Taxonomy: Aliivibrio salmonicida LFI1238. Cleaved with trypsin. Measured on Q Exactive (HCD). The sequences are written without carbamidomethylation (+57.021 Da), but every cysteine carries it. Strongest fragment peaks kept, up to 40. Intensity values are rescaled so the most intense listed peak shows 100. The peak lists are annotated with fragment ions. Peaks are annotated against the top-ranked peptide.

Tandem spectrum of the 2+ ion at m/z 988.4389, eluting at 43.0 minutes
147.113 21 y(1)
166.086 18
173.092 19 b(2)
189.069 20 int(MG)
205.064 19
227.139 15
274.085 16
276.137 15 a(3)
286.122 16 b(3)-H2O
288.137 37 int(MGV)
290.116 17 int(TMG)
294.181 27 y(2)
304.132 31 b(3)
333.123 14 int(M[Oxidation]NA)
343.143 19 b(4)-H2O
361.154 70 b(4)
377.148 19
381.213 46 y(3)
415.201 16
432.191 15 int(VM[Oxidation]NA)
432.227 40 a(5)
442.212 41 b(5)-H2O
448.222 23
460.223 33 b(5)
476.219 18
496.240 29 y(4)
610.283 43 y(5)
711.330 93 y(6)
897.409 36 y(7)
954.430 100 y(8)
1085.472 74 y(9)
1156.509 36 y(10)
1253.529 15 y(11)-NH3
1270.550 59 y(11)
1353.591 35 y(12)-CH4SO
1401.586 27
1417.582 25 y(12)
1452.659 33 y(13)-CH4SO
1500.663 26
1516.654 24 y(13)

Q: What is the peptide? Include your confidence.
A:
1. ATMGVVM[Oxidation]NAMGWTNDSFK: confident, 99%

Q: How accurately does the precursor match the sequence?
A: Compared with the calculated m/z (988.4392), the error amounts to -0.3 ppm.

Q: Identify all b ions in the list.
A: b2, b3, b4 and b5.

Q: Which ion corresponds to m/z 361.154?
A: The peak at m/z 361.154 is the ion b(4), which here means the first 4 residues (ATMG), charge 1+.